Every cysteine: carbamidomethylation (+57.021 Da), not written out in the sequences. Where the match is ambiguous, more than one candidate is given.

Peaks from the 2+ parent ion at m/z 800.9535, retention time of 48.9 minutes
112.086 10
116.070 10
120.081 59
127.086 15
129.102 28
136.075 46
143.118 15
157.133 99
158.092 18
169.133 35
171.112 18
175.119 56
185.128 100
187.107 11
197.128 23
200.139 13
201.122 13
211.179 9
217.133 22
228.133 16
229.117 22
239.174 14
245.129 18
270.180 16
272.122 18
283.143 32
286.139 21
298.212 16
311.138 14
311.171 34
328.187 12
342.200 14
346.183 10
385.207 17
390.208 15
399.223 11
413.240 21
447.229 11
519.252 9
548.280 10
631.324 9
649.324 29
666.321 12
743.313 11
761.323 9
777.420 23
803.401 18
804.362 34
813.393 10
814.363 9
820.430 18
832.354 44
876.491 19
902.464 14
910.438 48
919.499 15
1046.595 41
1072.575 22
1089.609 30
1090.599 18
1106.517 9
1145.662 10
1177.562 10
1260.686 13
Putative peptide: ALLDVGLVK[Carbamyl]TTTGNR (confidence 85%)
Chemical formula: C68H121N21O23; Theoretical neutral mass: 1599.8944 Da; Share of listed intensity explained: 41%; Measured neutral mass: 1599.892 Da; Stretches of unproven order: A1-L2, G6-L7, G13-N14
Matched peaks: imm. R-NH3 (112.086), a2 (157.133), y1-NH3 (158.092), y1 (175.119), b2 (185.128), internal VGL (270.180), internal DVG (272.122), b3 (298.212), internal LDV (328.187), internal LLD (342.200), y3 (346.183), internal LDVG (385.207), b4 (413.240), y4 (447.229), y5 (548.280), y6-H2O (631.324), y6 (649.324), y7-NH3 (803.401), y7 (820.430), y8-NH3 (902.464), y8 (919.499), y10-NH3 (1072.575), y10 (1089.609)

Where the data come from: Cleavage enzyme: trypsin. Note that fragmentation was by HCD.